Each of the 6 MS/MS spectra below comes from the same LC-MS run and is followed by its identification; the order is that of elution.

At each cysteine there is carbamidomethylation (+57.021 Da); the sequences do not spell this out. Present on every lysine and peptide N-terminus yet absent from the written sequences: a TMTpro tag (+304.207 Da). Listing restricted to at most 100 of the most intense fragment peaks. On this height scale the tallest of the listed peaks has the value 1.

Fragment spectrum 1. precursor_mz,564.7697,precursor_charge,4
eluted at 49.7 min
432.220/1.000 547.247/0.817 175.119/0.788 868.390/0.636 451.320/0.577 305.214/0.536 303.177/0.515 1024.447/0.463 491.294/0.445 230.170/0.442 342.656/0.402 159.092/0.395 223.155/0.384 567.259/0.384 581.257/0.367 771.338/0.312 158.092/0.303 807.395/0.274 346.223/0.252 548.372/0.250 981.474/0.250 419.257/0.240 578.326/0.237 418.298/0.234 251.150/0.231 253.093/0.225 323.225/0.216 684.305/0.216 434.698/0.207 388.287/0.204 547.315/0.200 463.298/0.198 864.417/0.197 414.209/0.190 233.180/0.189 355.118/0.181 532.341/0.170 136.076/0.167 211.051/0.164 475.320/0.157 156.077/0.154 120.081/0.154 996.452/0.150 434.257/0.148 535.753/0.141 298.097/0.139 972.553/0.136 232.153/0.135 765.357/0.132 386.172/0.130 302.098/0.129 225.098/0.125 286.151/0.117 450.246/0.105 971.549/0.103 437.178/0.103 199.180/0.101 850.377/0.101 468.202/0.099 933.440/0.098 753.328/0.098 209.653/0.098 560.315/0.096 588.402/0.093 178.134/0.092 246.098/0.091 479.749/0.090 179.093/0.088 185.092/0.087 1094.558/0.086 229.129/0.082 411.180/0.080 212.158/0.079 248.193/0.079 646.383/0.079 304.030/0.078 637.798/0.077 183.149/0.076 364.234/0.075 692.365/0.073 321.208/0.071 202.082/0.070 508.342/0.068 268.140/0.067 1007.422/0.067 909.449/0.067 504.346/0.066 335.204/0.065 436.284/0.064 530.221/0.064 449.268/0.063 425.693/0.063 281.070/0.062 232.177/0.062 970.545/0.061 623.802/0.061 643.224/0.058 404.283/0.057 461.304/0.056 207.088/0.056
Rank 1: WSNDGCHILPSHDEGAR selected as M+1 [very high]
Labelled peaks: 158.092 (y1-NH3+), 159.092 (immonium W), 175.119 (y1+), 185.092 (internal PS), 202.082 (internal SN), 207.088 (internal SH-H2O), 223.155 (internal HI-CO), 225.098 (internal SH), 229.129 (y2-NH3+), 251.150 (internal HI), 253.093 (internal HD), 286.151 (y3-NH3+), 298.097 (internal CH), 302.098 (internal DEG), 303.177 (y3+), 305.214 (whole tag), 342.656 (y6++), 355.118 (internal GCH), 364.234 (internal HIL), 386.172 (y7++), 411.180 (internal CHI), 414.209 (y4-H2O+), 425.693 (y8-H2O++), 432.220 (y4+), 434.698 (y8++), 437.178 (internal PSHD), 463.298 (a1+), 468.202 (internal GCHI), 491.294 (b1+), 530.221 (y5-NH3+), 547.247 (y5+), 560.315 (b2-H2O+), 578.326 (b2+), 581.257 (b7++), 637.798 (b8++), 684.305 (y6+), 692.365 (b3+), 753.328 (y7-H2O+), 771.338 (y7+), 807.395 (b4+), 850.377 (y8-H2O+), 864.417 (b5+), 868.390 (y8+), 981.474 (y9+), 996.452 (b15-H2O++), 1007.422 (b6-NH3+), 1024.447 (b6+), 1094.558 (y10+)

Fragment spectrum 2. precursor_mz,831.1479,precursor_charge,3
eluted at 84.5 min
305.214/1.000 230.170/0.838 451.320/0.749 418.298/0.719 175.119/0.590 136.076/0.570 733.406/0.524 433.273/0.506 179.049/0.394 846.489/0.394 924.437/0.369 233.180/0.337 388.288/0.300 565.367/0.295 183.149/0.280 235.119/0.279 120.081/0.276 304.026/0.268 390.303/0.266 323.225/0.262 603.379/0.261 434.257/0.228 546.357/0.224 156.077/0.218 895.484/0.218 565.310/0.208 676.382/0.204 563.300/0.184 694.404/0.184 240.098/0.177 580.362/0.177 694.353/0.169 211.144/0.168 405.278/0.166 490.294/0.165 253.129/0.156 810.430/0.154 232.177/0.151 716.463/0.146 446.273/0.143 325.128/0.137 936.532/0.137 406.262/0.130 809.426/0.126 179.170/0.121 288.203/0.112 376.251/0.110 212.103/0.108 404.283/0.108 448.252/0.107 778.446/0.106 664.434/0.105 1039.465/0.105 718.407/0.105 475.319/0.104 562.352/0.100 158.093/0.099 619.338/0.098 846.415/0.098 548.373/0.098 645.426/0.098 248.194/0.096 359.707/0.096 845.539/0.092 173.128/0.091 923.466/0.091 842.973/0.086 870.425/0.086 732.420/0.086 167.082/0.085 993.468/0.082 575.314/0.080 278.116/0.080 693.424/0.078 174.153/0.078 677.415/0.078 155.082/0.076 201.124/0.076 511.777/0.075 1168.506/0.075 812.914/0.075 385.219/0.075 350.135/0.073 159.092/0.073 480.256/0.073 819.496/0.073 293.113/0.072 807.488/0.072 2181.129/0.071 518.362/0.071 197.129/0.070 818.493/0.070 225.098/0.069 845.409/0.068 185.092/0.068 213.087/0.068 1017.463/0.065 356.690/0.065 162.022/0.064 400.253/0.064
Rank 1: QLFSDKLN[Deamidated]EINEK [very high]
Labelled peaks: 120.081 (immonium F), 305.214 (whole tag), 405.278 (a1+), 433.273 (b1+), 451.320 (y1+), 518.362 (a2+), 546.357 (b2+), 562.352 (y2-H2O+), 580.362 (y2+), 693.424 (b3+), 694.404 (y3+), 778.446 (b8++), 807.488 (y4+), 842.973 (b9++), 895.484 (b5+), 936.532 (y5+)

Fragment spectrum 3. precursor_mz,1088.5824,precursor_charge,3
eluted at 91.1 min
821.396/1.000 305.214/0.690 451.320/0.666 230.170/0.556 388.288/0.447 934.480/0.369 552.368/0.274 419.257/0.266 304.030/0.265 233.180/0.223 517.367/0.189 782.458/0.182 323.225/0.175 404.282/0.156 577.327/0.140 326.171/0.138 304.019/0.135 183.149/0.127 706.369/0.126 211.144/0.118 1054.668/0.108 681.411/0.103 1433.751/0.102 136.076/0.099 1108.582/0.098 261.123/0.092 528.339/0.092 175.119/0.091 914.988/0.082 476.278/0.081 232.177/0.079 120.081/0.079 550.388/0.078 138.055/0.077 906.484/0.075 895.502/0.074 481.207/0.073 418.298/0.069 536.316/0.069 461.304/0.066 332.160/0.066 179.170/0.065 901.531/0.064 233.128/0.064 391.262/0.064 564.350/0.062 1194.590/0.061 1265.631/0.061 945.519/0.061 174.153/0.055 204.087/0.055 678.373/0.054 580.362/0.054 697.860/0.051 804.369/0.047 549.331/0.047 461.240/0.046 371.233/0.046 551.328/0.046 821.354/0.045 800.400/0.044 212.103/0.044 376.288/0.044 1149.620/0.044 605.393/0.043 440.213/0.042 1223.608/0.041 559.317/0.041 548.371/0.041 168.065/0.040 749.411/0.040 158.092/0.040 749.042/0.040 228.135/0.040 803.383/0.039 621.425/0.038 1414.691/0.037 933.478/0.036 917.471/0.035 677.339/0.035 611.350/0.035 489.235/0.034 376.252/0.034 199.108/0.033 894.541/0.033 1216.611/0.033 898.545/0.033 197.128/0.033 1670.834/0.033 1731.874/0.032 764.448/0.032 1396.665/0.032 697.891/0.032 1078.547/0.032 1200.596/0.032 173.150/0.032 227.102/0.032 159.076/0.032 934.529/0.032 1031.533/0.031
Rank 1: NGTEDLPYAMKPIDYYTETK selected as M+2 [very high]
Labelled peaks: 136.076 (immonium Y), 159.076 (internal GT), 183.149 (internal LP-CO), 211.144 (internal LP), 233.128 (internal PY-CO), 261.123 (internal PY), 305.214 (whole tag), 326.171 (internal DLP), 332.160 (internal PYA), 391.262 (a1+), 419.257 (b1+), 451.320 (y1+), 476.278 (b2+), 489.235 (internal DLPY), 549.331 (a3+), 552.368 (y2+), 559.317 (b3-H2O+), 564.350 (internal MK), 577.327 (b3+), 678.373 (a4+), 681.411 (y3+), 706.369 (b4+), 764.448 (y4-H2O+), 782.458 (y4+), 803.383 (b5-H2O+), 804.369 (b5-NH3+), 821.396 (b5+), 895.502 (internal PYAMK), 906.484 (b11-NH3++), 914.988 (b11++), 934.480 (b6+), 945.519 (y5+), 1031.533 (b7+), 1108.582 (y6+), 1194.590 (b8+), 1223.608 (y7+), 1265.631 (b9+), 1396.665 (b10+), 1433.751 (y9+)

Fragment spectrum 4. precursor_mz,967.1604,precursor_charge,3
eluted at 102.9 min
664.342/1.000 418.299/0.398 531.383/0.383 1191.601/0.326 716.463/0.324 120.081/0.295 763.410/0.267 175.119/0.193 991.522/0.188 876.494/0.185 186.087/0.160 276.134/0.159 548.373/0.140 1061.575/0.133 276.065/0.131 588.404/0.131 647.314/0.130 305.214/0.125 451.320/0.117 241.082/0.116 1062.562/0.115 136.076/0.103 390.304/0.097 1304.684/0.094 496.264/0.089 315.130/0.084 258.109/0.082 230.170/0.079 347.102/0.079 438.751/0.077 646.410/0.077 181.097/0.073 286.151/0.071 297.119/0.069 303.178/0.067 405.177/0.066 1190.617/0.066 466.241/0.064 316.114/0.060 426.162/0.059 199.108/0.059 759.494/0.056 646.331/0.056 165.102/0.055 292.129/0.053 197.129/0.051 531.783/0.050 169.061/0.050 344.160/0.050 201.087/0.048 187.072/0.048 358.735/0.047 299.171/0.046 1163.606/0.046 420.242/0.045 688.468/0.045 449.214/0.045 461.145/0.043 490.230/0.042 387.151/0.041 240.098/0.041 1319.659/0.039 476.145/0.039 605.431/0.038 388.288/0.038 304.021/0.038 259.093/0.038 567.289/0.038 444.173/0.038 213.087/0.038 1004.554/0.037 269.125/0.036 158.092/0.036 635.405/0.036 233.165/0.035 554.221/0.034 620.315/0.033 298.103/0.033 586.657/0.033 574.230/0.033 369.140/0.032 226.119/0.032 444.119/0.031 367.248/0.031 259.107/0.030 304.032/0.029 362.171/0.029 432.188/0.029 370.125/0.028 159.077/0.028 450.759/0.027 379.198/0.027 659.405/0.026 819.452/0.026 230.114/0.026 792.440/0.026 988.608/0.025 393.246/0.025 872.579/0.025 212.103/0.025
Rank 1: LLGQCDAEIFQEEGQIVPTYQR selected as M+1 [very high]
Labelled peaks: 120.081 (immonium F), 136.076 (immonium Y), 158.092 (y1-NH3+), 159.077 (internal DA-CO), 175.119 (y1+), 181.097 (internal PT-H2O), 186.087 (internal GQ), 187.072 (internal DA), 197.129 (internal VP), 199.108 (internal PT), 201.087 (internal AE), 230.114 (internal QE-CO), 240.098 (internal QE-H2O), 241.082 (internal EE-H2O), 258.109 (internal QE), 259.093 (internal EE), 276.065 (internal CD), 276.134 (internal FQ), 286.151 (y2-NH3+), 292.129 (internal YQ), 297.119 (internal EGQ-H2O), 298.103 (internal DAE-H2O), 299.171 (internal LGQ), 303.178 (y2+), 305.214 (whole tag), 315.130 (internal EGQ), 316.114 (internal DAE), 344.160 (internal PTY-H2O), 347.102 (internal CDA), 362.171 (internal PTY), 369.140 (internal QEE-H2O), 387.151 (internal QEE), 390.304 (a1+), 405.177 (internal FQE), 418.299 (b1+), 438.751 (y7++), 444.173 (internal QEEG), 449.214 (y3-NH3+), 461.145 (internal GQCD), 466.241 (y3+), 476.145 (internal CDAE), 490.230 (internal PTYQ), 531.383 (b2+), 567.289 (y4+), 588.404 (b3+), 646.331 (y5-H2O+), 647.314 (y5-NH3+), 664.342 (y5+), 688.468 (a4+), 716.463 (b4+), 763.410 (y6+), 876.494 (b5+), 991.522 (b6+), 1004.554 (y8+), 1061.575 (y9+), 1062.562 (b7+), 1163.606 (a8+), 1190.617 (y10+), 1191.601 (b8+), 1304.684 (b9+), 1319.659 (y11+)

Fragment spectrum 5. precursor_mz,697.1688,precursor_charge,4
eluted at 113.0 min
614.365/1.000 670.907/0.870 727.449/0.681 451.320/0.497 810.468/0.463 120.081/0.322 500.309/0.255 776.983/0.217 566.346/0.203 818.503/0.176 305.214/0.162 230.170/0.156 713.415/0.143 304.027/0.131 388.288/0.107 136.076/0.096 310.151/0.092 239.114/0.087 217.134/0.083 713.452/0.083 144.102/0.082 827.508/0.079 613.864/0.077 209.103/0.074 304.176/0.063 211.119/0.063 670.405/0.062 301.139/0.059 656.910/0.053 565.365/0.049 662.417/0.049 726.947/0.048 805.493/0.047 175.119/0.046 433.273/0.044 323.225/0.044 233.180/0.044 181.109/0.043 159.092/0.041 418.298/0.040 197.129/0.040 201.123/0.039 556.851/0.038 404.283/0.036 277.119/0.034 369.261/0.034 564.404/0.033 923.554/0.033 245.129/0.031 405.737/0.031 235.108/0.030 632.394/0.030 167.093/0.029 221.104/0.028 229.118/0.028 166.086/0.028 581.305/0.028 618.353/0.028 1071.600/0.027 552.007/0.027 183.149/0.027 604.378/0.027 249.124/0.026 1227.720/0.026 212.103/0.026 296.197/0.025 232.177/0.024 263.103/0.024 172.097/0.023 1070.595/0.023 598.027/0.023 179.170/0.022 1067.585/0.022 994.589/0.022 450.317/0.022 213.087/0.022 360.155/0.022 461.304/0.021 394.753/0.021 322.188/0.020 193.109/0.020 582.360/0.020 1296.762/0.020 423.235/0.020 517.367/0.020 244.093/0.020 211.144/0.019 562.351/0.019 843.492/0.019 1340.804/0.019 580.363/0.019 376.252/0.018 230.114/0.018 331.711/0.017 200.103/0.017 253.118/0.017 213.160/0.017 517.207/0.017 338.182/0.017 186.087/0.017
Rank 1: KFDLDLLVTHALPFDK selected as M+1 [very high]
Labelled peaks: 120.081 (immonium F), 181.109 (internal HA-CO), 183.149 (internal LP-CO), 201.123 (internal VT), 209.103 (internal HA), 211.119 (internal TH-CO), 211.144 (internal LP), 213.160 (internal LV), 217.134 (internal PF-CO), 221.104 (internal TH-H2O), 229.118 (internal DL), 235.108 (internal FD-CO), 239.114 (internal TH), 245.129 (internal PF), 263.103 (internal FD), 305.214 (whole tag), 310.151 (internal THA), 322.188 (internal HAL), 338.182 (internal VTH), 360.155 (internal PFD), 369.261 (b1++), 405.737 (y4++), 423.235 (internal THAL), 451.320 (y1+), 500.309 (b3++), 556.851 (b4++), 566.346 (y2+), 614.365 (b5++), 670.907 (b6++), 713.415 (y3+), 727.449 (b7++), 776.983 (b8++), 810.468 (y4+), 818.503 (b9-H2O++), 827.508 (b9++), 923.554 (y5+), 994.589 (y6+), 1227.720 (b5+), 1340.804 (b6+)

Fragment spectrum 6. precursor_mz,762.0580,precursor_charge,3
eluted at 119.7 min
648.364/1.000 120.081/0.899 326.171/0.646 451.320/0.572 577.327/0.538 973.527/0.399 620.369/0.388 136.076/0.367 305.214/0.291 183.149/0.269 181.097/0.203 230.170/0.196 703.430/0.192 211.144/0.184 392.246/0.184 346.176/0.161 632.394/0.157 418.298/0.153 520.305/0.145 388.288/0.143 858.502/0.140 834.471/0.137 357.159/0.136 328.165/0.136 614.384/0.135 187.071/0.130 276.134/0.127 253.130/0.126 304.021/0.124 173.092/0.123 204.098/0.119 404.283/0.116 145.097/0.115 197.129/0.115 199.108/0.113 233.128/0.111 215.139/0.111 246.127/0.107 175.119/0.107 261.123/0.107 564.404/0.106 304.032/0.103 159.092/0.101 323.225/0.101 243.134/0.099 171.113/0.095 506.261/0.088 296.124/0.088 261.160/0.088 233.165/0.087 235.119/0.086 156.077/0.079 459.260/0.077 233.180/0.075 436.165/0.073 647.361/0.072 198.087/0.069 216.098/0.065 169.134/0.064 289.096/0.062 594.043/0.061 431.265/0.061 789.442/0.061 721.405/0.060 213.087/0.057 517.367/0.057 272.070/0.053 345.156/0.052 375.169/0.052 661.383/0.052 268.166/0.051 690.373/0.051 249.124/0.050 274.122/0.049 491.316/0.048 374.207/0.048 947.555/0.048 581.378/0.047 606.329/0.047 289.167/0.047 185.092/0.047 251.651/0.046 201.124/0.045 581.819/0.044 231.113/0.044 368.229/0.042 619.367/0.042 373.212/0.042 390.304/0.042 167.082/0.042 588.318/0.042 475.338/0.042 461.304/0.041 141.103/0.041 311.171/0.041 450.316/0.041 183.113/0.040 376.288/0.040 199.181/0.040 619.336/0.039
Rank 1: SQGAPLDPTFLFQCITAN [high]
Labelled peaks: 120.081 (immonium F), 187.071 (y2-NH3+), 204.098 (y2+), 305.214 (whole tag), 326.171 (internal PLD), 328.165 (internal PTF-H2O), 346.176 (internal PTF), 357.159 (internal CIT-H2O), 375.169 (internal CIT), 392.246 (b1+), 436.165 (internal FQC), 459.260 (internal PTFL), 520.305 (b2+), 577.327 (b3+), 606.329 (internal PTFLF), 620.369 (a4+), 648.364 (b4+), 858.502 (b6+), 973.527 (b7+)

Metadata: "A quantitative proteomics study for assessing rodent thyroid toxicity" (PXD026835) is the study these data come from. Species of origin: Rattus norvegicus. Experimental condition: strain: Wistar (RjHan:WI), male; material: liver; fraction: 2. For digestion, trypsin was used. Fragmentation by HCD; spectra measured on Q Exactive HF.